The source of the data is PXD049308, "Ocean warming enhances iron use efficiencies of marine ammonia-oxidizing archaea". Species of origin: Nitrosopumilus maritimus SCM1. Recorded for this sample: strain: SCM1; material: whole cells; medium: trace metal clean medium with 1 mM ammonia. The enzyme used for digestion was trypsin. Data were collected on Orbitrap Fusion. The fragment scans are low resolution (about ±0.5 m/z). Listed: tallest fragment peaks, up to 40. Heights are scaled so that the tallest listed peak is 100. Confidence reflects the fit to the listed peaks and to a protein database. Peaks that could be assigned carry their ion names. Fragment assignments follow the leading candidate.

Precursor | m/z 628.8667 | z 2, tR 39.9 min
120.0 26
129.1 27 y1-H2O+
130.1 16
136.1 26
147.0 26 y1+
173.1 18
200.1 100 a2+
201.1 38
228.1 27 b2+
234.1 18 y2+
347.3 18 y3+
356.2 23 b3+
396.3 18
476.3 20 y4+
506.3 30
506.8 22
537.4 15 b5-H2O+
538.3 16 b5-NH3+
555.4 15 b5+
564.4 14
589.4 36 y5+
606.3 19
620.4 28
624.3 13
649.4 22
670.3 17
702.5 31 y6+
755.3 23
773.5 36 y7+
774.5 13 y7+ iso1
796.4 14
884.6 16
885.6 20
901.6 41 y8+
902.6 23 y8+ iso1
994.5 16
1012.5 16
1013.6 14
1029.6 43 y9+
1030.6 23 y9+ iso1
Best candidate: NLQQALLELSK (99%)
Mods: none
Precursor mass error: +4.2 ppm
Explained intensity: 56%
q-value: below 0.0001
Protein match: Transcription initiation factor IIB (Nmar_1340, A9A2J7)
Observed mass: 1255.719 Da